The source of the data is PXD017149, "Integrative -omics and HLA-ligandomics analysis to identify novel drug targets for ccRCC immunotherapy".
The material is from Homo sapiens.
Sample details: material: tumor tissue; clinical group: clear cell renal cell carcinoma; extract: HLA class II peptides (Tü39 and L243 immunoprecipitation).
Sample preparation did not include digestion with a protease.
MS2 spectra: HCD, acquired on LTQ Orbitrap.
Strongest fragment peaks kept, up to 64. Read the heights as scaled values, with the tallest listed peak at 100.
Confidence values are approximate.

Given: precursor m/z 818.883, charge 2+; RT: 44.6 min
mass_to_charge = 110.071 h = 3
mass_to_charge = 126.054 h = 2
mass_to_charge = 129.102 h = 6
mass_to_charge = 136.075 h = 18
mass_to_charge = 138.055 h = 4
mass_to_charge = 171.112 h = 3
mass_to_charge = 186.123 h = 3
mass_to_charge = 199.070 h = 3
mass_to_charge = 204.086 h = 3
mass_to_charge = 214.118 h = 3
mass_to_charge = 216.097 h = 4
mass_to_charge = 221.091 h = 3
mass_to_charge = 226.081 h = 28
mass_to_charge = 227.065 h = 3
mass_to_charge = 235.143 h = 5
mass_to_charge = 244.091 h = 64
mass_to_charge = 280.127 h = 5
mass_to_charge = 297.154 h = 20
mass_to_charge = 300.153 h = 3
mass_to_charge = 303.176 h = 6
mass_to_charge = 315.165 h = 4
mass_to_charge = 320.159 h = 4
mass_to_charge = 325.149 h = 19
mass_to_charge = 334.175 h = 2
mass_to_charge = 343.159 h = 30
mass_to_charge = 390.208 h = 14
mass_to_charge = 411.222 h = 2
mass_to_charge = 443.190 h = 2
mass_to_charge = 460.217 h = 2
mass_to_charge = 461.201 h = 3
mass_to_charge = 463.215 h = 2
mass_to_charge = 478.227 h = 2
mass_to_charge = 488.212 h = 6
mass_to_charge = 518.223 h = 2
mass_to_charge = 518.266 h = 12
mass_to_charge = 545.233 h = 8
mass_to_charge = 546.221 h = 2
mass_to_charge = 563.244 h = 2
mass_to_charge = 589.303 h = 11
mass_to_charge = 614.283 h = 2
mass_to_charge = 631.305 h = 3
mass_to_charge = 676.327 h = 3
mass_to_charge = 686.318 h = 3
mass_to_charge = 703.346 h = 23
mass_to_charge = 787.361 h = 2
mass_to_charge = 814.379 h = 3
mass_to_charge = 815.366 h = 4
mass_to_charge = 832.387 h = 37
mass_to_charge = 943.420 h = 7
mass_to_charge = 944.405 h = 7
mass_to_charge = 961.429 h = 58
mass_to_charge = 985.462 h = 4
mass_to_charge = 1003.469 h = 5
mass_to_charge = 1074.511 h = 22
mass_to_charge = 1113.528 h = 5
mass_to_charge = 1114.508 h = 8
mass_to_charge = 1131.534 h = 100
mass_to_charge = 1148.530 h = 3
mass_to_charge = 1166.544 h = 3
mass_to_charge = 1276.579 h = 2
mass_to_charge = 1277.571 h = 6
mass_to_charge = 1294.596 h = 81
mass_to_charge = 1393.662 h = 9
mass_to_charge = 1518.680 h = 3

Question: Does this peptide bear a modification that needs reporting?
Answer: No, none.

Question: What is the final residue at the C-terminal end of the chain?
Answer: The residue is glutamine (Q).

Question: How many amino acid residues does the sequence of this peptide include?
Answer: Residue count: 14.

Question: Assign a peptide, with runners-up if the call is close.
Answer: ENVYGLEENAQSRQ - secure, 99%

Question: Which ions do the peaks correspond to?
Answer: y2 = 303.176; y3 = 390.208; y4 = 518.266; y5 = 589.303; y6 = 703.346; y7 = 832.387; y8 = 961.429; y9 = 1074.511; y10 = 1131.534; y11 = 1294.596; y12 = 1393.662; b2 = 244.091; b3 = 343.159; b5 = 563.244; b6 = 676.327; y6-17 = 686.318; y7-18 = 814.379; y7-17 = 815.366; y8-18 = 943.420; y8-17 = 944.405; y10-18 = 1113.528; y10-17 = 1114.508; y11-18 = 1276.579; y11-17 = 1277.571; b2-18 = 226.081; b2-17 = 227.065; b3-18 = 325.149; b4-18 = 488.212; b5-18 = 545.233; b5-17 = 546.221; b7-18 = 787.361; a2 = 216.097; a3 = 315.165; int GL = 171.112; int NV-28 = 186.123; int NV = 214.118; int YG = 221.091; int GLE = 300.153; int VYG = 320.159; int YGL = 334.175; int ENAQ = 443.190; int YGLE = 463.215; imm Y = 136.075